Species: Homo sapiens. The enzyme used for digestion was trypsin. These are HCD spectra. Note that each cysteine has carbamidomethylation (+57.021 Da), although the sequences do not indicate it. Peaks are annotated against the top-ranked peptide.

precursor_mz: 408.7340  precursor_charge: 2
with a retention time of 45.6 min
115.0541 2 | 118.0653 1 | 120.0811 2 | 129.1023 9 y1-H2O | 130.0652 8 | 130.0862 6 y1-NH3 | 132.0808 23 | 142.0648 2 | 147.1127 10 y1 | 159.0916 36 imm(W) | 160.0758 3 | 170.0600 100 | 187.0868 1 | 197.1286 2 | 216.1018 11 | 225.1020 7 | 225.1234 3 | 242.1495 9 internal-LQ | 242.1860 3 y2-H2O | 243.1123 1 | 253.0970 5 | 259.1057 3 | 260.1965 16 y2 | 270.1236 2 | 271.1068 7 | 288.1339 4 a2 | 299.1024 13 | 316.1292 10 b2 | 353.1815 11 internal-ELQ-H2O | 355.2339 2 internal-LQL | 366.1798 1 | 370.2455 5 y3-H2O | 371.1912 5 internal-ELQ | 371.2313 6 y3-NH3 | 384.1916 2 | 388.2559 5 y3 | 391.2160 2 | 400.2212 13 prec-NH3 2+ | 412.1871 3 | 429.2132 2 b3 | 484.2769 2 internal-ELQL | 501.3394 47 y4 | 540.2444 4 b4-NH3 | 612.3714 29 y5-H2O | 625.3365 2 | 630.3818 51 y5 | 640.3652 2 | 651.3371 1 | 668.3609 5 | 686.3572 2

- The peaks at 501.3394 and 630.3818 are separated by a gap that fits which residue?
  Spacing 129.0424 -> glutamate (E), residue mass 129.0426.

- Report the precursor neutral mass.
  Neutral mass: 815.453 Da; formula: (m/z − 1.00728) × 2.

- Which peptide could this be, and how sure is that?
  * WELQLK, confident, 99%

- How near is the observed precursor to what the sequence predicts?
  The m/z calculates to 408.7343, so the error is -0.8 ppm.

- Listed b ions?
  b2 and b3.